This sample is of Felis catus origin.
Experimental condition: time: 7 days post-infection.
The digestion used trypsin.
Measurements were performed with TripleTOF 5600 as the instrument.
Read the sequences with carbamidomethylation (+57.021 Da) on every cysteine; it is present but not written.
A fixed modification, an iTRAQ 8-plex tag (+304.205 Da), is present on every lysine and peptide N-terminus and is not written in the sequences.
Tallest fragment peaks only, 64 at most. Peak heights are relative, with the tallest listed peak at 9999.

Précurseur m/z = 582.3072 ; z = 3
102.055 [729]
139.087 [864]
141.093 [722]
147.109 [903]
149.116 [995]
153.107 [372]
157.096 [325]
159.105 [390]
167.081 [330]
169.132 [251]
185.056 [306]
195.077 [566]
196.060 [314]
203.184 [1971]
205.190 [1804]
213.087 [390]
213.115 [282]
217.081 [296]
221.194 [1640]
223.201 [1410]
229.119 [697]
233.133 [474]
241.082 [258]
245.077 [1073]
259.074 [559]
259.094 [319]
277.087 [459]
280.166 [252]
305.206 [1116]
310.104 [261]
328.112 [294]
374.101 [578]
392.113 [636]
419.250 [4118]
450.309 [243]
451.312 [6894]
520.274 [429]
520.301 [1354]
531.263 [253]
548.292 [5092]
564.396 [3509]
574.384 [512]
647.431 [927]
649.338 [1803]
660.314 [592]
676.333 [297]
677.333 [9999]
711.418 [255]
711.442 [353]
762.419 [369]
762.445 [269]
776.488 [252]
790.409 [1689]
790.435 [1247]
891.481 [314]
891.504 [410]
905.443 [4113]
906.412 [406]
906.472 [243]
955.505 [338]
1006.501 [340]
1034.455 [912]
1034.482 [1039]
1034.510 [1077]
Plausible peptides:
- NEEIDEM[Oxidation]LK [confident]
Modified residues: oxidation on M7; Calculated monoisotopic mass: 1743.9174 Da; Intensity explained: 60%; Observed mass: 1743.900 Da
Interpreted peaks: 451.312 (y1) | 564.396 (y2) | 955.505 (y5) | 419.250 (b1) | 548.292 (b2) | 677.333 (b3) | 790.409 (b4) | 905.443 (b5) | 1034.482 (b6) | 647.431 (y3-CH4SO) | 891.504 (y5-CH4SO) | 531.263 (b2-NH3) | 660.314 (b3-NH3) | 520.301 (a2) | 649.338 (a3) | 762.419 (a4) | 102.055 (immonium E)